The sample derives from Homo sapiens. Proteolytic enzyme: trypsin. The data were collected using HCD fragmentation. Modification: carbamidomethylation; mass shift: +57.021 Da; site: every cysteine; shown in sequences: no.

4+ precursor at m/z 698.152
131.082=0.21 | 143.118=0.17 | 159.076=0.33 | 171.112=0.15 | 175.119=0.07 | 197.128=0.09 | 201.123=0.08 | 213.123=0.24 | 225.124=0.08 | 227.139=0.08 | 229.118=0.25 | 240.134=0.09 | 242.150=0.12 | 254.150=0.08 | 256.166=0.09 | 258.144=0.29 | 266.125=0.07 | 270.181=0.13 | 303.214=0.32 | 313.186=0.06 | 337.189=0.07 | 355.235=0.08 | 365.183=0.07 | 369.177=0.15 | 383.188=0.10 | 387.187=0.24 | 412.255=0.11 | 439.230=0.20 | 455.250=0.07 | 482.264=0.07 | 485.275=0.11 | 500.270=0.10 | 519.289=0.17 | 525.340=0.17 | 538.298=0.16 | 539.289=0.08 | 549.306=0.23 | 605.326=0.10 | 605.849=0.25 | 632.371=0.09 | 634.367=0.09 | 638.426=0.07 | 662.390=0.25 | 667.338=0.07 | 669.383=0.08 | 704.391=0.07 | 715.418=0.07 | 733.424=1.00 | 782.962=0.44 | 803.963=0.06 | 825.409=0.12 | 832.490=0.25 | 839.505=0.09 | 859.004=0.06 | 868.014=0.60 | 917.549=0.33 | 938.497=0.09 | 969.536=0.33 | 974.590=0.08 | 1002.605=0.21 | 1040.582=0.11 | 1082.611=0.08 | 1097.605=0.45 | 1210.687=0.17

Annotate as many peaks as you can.
131.082 = a(2) | 143.118 = int. AV-CO | 159.076 = b(2) | 171.112 = int. AV | 201.123 = int. VT | 229.118 = int. VE | 240.134 = b(3)-H2O | 242.150 = int. LGA | 256.166 = int. AAL | 258.144 = b(3) | 266.125 = int. GAH | 270.181 = int. GLV | 303.214 = y(2) | 355.235 = int. IVAA | 369.177 = b(4)-H2O | 387.187 = b(4) | 482.264 = b(5)-H2O | 485.275 = y(8)^2 | 500.270 = b(5) | 519.289 = y(4) | 549.306 = y(10)^2 | 605.849 = y(11)^2 | 632.371 = y(5) | 662.390 = y(12)^2 | 667.338 = b(8)-H2O | 733.424 = y(6) | 782.962 = y(15)^2 | 825.409 = b(10)-H2O | 832.490 = y(7) | 839.505 = y(16)^2 | 859.004 = y(17)-H2O^2 | 868.014 = y(17)^2 | 917.549 = y(18)^2 | 938.497 = b(11)-H2O | 1002.605 = y(20)^2 | 1040.582 = y(9) | 1097.605 = y(10) | 1210.687 = y(11)

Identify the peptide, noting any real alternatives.
#1 SAVELGAGTGLVGIVAALLGAHVTITDRK, very high

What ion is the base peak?
The m/z 733.424 peak is y(6), meaning the last 6 residues (TITDRK), charge 1+.

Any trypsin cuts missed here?
It contains 1, located after R28.

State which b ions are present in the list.
b2, b3, b4 and b5.